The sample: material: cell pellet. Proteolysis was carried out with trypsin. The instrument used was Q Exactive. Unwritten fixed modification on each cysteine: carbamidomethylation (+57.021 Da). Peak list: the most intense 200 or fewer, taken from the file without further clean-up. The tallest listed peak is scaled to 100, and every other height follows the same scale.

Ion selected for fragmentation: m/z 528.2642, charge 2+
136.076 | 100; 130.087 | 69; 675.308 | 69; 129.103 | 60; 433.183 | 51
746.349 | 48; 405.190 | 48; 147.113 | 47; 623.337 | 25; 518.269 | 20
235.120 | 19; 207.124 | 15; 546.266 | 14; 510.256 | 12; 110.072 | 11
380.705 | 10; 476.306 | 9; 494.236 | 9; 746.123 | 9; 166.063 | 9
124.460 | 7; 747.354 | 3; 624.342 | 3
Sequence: (pyro)-QSPHLEAYK
Probability correct: 99%
Mods: cyclisation to pyroglutamate on the N-terminus
Theoretical neutral mass: 1054.5084 Da
Share of listed intensity explained: 94%
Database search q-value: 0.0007
Observed mass: 1054.514 Da
Fragment matches: y1 +K (147.113); y4 +EAY (510.256); y5 +L (623.337); y6^2 +H (380.705); b4 (433.183); b5 +L (546.266); b6 +E (675.308); b7 +A (746.349); y1-18 (129.103); y1-17 (130.087); a4 (405.190); a5 (518.269); internal-PH-28 (207.124); internal-PH (235.120); H immonium (110.072); Y immonium (136.076); y5 M+1 (624.342); b7 M+1 (747.354)